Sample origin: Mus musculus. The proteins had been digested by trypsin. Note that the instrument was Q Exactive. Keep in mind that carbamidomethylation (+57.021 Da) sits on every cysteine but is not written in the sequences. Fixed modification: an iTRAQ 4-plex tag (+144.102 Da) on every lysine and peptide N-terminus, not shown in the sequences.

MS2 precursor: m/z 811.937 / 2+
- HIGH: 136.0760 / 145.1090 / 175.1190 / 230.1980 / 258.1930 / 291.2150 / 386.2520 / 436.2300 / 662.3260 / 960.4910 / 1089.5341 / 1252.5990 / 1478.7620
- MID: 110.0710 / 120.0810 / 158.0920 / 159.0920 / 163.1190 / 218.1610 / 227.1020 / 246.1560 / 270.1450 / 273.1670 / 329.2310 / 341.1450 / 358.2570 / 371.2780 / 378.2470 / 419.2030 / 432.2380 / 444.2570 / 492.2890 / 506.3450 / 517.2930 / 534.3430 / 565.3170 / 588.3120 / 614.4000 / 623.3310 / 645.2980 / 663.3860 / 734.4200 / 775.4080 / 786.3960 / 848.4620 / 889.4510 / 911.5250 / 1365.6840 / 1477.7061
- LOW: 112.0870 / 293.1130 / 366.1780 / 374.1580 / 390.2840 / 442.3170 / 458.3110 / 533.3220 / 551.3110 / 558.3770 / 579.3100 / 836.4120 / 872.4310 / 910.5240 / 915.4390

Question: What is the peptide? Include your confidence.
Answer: LLYEANLPENFR
How sure: 99%

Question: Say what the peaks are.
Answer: imm. R-NH3 at 112.0870; imm. F at 120.0810; imm. Y at 136.0760; cleaved tag at 145.1090; y1-NH3+ at 158.0920; y1+ at 175.1190; internal PE at 227.1020; a1+ at 230.1980; b1+ at 258.1930; internal YE at 293.1130; internal PEN at 341.1450; b2+ at 371.2780; y3-NH3+ at 419.2030; y3+ at 436.2300; a3+ at 506.3450; b3+ at 534.3430; y5-NH3+ at 645.2980; y5+ at 662.3260; b4+ at 663.3860; b5+ at 734.4200; y6+ at 775.4080; b6+ at 848.4620; y7-NH3+ at 872.4310; y7+ at 889.4510; y8+ at 960.4910; y9+ at 1089.5341; y10+ at 1252.5990; y11+ at 1365.6840

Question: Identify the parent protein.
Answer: Stromal membrane-associated protein 1 (Smap1, Q91VZ6), residues 96 to 107.

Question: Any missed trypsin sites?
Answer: None were missed.

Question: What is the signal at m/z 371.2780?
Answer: m/z 371.2780 represents b2+, namely the first 2 residues (LL), charge 1+.

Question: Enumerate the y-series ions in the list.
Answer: y1, y3, y5, y6, y7, y8, y9, y10 and y11.